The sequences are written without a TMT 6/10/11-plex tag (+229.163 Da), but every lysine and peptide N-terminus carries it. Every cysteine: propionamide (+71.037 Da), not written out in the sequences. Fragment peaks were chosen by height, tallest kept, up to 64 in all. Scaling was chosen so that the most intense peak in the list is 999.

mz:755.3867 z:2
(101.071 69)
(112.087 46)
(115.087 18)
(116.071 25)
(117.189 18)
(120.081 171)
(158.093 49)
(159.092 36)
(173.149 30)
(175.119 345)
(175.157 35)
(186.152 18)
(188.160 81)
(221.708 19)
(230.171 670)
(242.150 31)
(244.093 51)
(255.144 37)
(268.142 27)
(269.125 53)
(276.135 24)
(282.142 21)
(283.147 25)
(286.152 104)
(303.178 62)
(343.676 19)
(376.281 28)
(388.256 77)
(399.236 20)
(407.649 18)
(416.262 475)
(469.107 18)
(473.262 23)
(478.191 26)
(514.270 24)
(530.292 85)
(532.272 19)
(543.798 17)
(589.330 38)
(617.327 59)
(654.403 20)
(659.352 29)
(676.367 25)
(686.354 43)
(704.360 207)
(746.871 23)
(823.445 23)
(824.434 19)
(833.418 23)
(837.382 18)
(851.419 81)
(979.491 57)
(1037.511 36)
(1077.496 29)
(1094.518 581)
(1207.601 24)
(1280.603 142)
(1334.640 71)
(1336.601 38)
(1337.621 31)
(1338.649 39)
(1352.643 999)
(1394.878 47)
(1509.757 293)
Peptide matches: {"WGGSSFQDIQR": "99%"}
Formula: C64[13C]4H101N18[15N]O20
Theoretical neutral mass: 1508.7575 Da
Error: +0.9 ppm
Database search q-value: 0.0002
Protein match: Leucine-rich glioma-inactivated protein 1 (Lgi1, Q9JIA1)
Residues: 460-470
Observed mass: 1508.759 Da
Residues whose order the peaks leave open: W1-G2
Peak assignments:
(101.071 69) (imm(Q))
(112.087 46) (imm(R-NH3))
(115.087 18) (?)
(116.071 25) (?)
(117.189 18) (?)
(120.081 171) (imm(F))
(158.093 49) (y1-NH3)
(159.092 36) (imm(W))
(173.149 30) (?)
(175.119 345) (y1)
(175.157 35) (?)
(186.152 18) (?)
(188.160 81) (?)
(221.708 19) (?)
(230.171 670) (whole tag)
(242.150 31) (int(IQ))
(244.093 51) (int(QD))
(255.144 37) (?)
(268.142 27) (?)
(269.125 53) (?)
(276.135 24) (int(FQ))
(282.142 21) (?)
(283.147 25) (?)
(286.152 104) (y2-NH3)
(303.178 62) (y2)
(343.676 19) (?)
(376.281 28) (?)
(388.256 77) (a1)
(399.236 20) (y3-NH3)
(407.649 18) (?)
(416.262 475) (y3)
(469.107 18) (?)
(473.262 23) (?)
(478.191 26) (?)
(514.270 24) (y4-NH3)
(530.292 85) (b3)
(532.272 19) (?)
(543.798 17) (?)
(589.330 38) (a4)
(617.327 59) (b4)
(654.403 20) (?)
(659.352 29) (y5)
(676.367 25) (a5)
(686.354 43) (b5-H2O)
(704.360 207) (b5)
(746.871 23) (prec-NH3^2)
(823.445 23) (?)
(824.434 19) (?)
(833.418 23) (b6-H2O)
(837.382 18) (?)
(851.419 81) (b6)
(979.491 57) (b7)
(1037.511 36) (y9)
(1077.496 29) (b8-NH3)
(1094.518 581) (b8)
(1207.601 24) (b9)
(1280.603 142) (?)
(1334.640 71) (?)
(1336.601 38) (?)
(1337.621 31) (?)
(1338.649 39) (?)
(1352.643 999) (?)
(1394.878 47) (?)
(1509.757 293) (?)

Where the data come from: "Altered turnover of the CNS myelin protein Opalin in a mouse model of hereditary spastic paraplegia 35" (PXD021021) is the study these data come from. The analysed material came from Mus musculus. enzyme=trypsin. Tandem mass spectra were obtained on LTQ Orbitrap Velos. The peak lists were processed by MaxQuant, which moves fragments of known charge to their 1+ m/z.